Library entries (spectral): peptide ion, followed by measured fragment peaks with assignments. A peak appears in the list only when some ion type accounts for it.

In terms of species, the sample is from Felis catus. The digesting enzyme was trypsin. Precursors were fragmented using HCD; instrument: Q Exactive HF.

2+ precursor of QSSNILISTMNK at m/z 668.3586
m/z 101.071 (507) "a1"
m/z 104.053 (227) "imm M"
m/z 129.103 (981) "y1-H2O"
m/z 130.086 (159) "y1-NH3"
m/z 147.113 (455) "y1"
m/z 188.103 (169) "a2"
m/z 198.087 (550) "b2-H2O"
m/z 216.097 (481) "b2"
m/z 244.128 (200) "y2-NH3"
m/z 261.157 (999) "y2"
m/z 315.168 (160) "int(SNI)"
m/z 392.195 (553) "y3"
m/z 399.163 (184) "b4-H2O"
m/z 400.147 (627) "b4-NH3"
m/z 428.249 (138) "int(SNIL)"
m/z 493.243 (174) "y4"
m/z 512.247 (229) "b5-H2O"
m/z 513.230 (714) "b5-NH3"
m/z 580.279 (810) "y5"
m/z 625.333 (450) "b6-H2O"
m/z 693.367 (765) "y6"
m/z 806.442 (880) "y7"
Confidence in the match: 99%

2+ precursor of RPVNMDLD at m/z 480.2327
m/z 70.066 (927) "imm P"
m/z 72.082 (67) "imm V"
m/z 86.097 (999) "imm L/I"
m/z 88.040 (125) "imm D"
m/z 104.053 (144) "imm M"
m/z 116.034 (45) "y1-H2O"
m/z 134.045 (196) "y1"
m/z 229.119 (47) "y2-H2O"
m/z 247.129 (64) "y2"
m/z 353.229 (71) "b3"
m/z 467.272 (168) "b4"
m/z 570.318 (39) "a5"
m/z 598.309 (53) "b5"
m/z 696.310 (48) "b6-NH3"
m/z 713.340 (455) "b6"
Confidence in the match: 99%

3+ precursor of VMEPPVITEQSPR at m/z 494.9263
m/z 70.066 (438) "imm P"
m/z 72.082 (403) "imm V"
m/z 74.061 (180) "imm T"
m/z 84.045 (82) "imm E-H2O"
m/z 86.097 (999) "imm L/I"
m/z 101.071 (74) "imm Q"
m/z 102.056 (62) "imm E"
m/z 104.053 (69) "imm M"
m/z 169.133 (160) "int(PV-CO)"
m/z 175.119 (124) "y1"
m/z 195.113 (27) "int(PP)"
m/z 197.128 (100) "int(PV)"
m/z 199.108 (22) "int(EP-CO)"
m/z 203.121 (173) "a2"
m/z 209.092 (28) "int(EP-H2O)"
m/z 227.102 (24) "int(EP)"
m/z 231.116 (82) "b2"
m/z 255.145 (164) "y2-NH3"
m/z 272.171 (62) "y2"
m/z 294.182 (245) "int(PPV)"
m/z 359.203 (79) "y3"
m/z 360.159 (24) "b3"
m/z 407.265 (28) "int(PPVI)"
m/z 457.211 (35) "b4"
m/z 470.237 (35) "y4-NH3"
m/z 487.263 (195) "y4"
m/z 554.265 (27) "b5"
m/z 616.302 (110) "y5"
m/z 653.333 (34) "b6"
m/z 717.352 (251) "y6"
m/z 830.438 (63) "y7"
Confidence in the match: 99%

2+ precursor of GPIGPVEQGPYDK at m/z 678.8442
m/z 101.072 (172) "imm Q"
m/z 127.087 (554) "a2"
m/z 129.103 (279) "y1-H2O"
m/z 130.086 (121) "y1-NH3"
m/z 136.076 (747) "imm Y"
m/z 143.118 (50) "int(IG-CO)"
m/z 147.113 (210) "y1"
m/z 155.082 (999) "b2"
m/z 169.134 (90) "int(PV-CO)"
m/z 171.113 (94) "int(IG)"
m/z 183.150 (154) "int(PI-CO)"
m/z 197.129 (39) "int(PV)"
m/z 211.145 (76) "int(PI)"
m/z 229.119 (96) "int(VE)"
m/z 240.171 (81) "a3"
m/z 250.155 (130) "b3-H2O"
m/z 262.140 (89) "y2"
m/z 325.187 (49) "b4"
m/z 522.258 (136) "y4"
m/z 579.281 (227) "y5"
m/z 690.310 (86) "y6-NH3"
m/z 818.374 (40) "y7-H2O"
m/z 836.378 (122) "y7"
m/z 1032.503 (195) "y9"
m/z 1089.524 (294) "y10"
m/z 1202.608 (78) "y11"
Confidence in the match: 99%

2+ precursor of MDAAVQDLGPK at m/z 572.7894
m/z 84.045 (94) "imm Q-NH3"
m/z 84.082 (101) "imm K-NH3"
m/z 86.097 (999) "imm L/I"
m/z 101.072 (57) "imm Q"
m/z 104.053 (171) "imm M"
m/z 129.102 (252) "y1-H2O"
m/z 130.086 (69) "y1-NH3"
m/z 147.113 (132) "y1"
m/z 219.081 (59) "a2"
m/z 244.165 (63) "y2"
m/z 247.075 (169) "b2"
m/z 301.188 (114) "y3"
m/z 318.112 (120) "b3"
m/z 414.271 (88) "y4"
m/z 657.356 (55) "y6"
m/z 756.424 (76) "y7"
Confidence in the match: 99%